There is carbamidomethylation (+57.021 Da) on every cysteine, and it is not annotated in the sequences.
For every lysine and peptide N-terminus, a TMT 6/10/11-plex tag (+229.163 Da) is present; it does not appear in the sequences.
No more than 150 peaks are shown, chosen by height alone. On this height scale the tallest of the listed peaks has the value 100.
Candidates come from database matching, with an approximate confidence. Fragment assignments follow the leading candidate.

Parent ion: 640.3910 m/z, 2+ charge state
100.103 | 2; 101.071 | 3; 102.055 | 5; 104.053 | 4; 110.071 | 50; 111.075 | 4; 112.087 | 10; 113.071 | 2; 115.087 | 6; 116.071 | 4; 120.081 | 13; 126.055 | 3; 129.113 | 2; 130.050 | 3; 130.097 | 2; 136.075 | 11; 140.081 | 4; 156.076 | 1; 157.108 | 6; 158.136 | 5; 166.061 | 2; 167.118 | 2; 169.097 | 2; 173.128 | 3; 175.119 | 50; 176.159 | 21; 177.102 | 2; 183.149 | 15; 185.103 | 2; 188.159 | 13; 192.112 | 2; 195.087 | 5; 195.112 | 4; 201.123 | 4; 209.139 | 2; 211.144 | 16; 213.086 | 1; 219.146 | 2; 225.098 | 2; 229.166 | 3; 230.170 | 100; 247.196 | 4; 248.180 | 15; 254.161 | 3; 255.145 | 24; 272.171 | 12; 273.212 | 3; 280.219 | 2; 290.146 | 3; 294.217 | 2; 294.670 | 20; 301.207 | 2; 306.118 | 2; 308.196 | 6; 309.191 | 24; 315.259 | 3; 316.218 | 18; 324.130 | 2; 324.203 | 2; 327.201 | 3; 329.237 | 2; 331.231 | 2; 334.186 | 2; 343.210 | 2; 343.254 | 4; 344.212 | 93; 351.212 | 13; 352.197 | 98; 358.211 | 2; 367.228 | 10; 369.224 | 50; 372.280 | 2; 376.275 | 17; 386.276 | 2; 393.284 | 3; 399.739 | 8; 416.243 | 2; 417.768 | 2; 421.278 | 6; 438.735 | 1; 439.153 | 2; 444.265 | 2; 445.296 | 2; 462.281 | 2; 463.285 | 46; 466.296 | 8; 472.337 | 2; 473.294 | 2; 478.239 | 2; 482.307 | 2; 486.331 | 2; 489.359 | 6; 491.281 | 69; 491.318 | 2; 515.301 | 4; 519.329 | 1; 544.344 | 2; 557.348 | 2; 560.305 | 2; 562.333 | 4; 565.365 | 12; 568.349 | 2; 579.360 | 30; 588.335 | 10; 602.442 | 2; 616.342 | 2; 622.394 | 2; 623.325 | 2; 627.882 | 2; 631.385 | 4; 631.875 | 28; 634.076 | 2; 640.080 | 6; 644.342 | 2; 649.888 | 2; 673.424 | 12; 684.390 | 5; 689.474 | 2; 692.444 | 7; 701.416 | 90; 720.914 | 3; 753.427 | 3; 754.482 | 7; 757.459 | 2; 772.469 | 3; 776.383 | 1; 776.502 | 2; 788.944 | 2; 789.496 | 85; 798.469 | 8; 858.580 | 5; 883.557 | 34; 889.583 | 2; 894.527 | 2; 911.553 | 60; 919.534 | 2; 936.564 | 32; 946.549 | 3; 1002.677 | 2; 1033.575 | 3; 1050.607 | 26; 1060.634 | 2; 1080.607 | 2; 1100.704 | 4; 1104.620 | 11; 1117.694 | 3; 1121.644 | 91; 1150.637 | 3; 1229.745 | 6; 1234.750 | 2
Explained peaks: 175.119: y1 +R, 272.171: y2 +P, 369.224: y3 +P, 482.307: y4 +L, 579.360: y5 +P, 692.444: y6 +L, 789.496: y7 +P, 936.564: y8 +F, 344.212: b1 +N, 491.281: b2 +F, 588.335: b3 +P, 701.416: b4 +L, 798.469: b5 +P, 911.553: b6 +L, 157.108: y1-H2O, 254.161: y2-H2O, 255.145: y2-NH3, 351.212: y3-H2O, 352.197: y3-NH3, 562.333: y5-NH3, 772.469: y7-NH3, 919.534: y8-NH3, 684.390: b4-NH3, 894.527: b6-NH3, 316.218: a1, 463.285: a2, 673.424: a4, 883.557: a6, 631.385: parent-H2O 2+, 631.875: parent-NH3 2+, 167.118: internal PP-CO, 183.149: internal PL-CO, 195.112: internal PP, 211.144: internal PL, 308.196: internal PLP, 358.211: internal FPL, 421.278: internal PLPL, 112.087: immonium R-NH3, 120.081: immonium F, 129.113: immonium R, 230.170: cleaved tag
Putative IDs:
- NFPLPLPPR - 99%
Modified residues: only the fixed ones | Formula: C59[13C]4H99N14[15N]O13 | Explained intensity: 65% | Bonds covered: 8 of 8 | Protein match: Ig-like domain-containing protein (NEMVEDRAFT_v1g247910, A7SXA1) | Residues: 64-72 | Species: Nematostella vectensis | Measured neutral mass: 1278.767 Da | Residues whose order the peaks leave open: none

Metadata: The sample comes from Nematostella vectensis. Conditions of this sample: material: decellularized mesoglea (extracellular matrix). Enzyme used for proteolysis: trypsin. Spectra from Q Exactive.